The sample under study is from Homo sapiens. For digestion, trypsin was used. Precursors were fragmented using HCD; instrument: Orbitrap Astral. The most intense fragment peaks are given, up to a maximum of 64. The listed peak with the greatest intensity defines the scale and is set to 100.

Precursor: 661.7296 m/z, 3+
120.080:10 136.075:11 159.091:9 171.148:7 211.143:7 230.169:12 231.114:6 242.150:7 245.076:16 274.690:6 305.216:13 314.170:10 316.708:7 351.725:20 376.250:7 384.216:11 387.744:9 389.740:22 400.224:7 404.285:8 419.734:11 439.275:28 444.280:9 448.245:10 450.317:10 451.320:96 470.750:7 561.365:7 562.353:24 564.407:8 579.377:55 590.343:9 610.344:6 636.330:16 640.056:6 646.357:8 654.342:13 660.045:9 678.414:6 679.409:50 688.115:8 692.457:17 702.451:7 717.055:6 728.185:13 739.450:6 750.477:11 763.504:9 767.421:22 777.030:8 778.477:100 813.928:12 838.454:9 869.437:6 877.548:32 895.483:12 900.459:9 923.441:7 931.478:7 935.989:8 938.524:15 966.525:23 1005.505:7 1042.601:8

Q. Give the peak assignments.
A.
  451.320 y1 +K(tmtpro)
  579.377 y2 +Q
  692.457 y3 +I
  763.504 y4 +A
  376.250 b1 +(tmtpro)-A
  679.409 b4 +VFG
  778.477 b5 +V
  877.548 b6 +V
  561.365 y2-18
  562.353 y2-17
  750.477 a5
  242.150 int(IQ)
  245.076 int(DE)
  314.170 int(VVD)
  120.080 immonium F
  305.216 tag ion

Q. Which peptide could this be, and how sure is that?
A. (tmtpro)-AVFGVVVDEAIQK(tmtpro) [near certain, 99%]

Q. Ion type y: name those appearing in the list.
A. y1, y2, y3 and y4.

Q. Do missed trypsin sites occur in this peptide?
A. No missed cleavages.

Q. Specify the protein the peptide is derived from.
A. Cysteine sulfinic acid decarboxylase (CSAD, Q9Y600), residues 23 to 35.